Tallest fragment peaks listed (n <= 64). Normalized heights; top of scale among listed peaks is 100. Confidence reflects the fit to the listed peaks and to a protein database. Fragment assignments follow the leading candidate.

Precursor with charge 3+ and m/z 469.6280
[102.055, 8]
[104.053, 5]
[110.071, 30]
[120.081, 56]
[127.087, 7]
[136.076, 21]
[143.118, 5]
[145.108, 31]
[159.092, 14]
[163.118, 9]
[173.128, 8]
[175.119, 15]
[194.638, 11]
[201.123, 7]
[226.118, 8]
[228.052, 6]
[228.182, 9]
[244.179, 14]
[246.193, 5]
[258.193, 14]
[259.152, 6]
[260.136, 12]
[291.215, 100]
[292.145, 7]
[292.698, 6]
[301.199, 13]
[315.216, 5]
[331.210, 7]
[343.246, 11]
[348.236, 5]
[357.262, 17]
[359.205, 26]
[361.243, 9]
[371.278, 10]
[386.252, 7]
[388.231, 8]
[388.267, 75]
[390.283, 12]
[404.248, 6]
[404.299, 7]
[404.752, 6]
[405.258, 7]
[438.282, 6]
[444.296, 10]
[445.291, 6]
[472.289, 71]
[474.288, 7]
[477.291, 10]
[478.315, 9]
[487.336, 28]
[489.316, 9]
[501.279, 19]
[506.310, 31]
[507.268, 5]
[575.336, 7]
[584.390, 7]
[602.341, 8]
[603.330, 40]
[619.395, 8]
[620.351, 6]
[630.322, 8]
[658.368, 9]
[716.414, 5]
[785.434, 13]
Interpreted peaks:
291.215  y1+
120.081  immonium F
145.108  whole tag
506.310  b3+
487.336  y3+
136.076  immonium Y
244.179  b1+
390.283  y2+
343.246  b2+
478.315  a3+
619.395  b4+
584.390  y4+
292.698  y4++
Putative IDs:
1. [iTRAQ4plex]-VVYIFGPPVK[iTRAQ4plex] - 99%
Modified residues: an iTRAQ 4-plex tag on the N-terminus and an iTRAQ 4-plex tag on K10
Molecular formula: C65[13C]6H111N13[15N]2O14
Intensity explained: 34%
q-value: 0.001
Protein match: GMP synthase [glutamine-hydrolyzing] (Gmps, Q3THK7)
Observed mass: 1405.862 Da
Order not fixed by the main ion series: F5-G6

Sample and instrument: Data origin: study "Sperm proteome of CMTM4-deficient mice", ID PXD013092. The sample was taken from Mus musculus. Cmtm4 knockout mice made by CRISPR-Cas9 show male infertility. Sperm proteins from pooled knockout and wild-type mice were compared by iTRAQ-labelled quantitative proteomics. Conditions of this sample: material: sperm; itraq mix: Cmtm4 knockout and wild type. Protease for the digest: trypsin. Instrument: Q Exactive.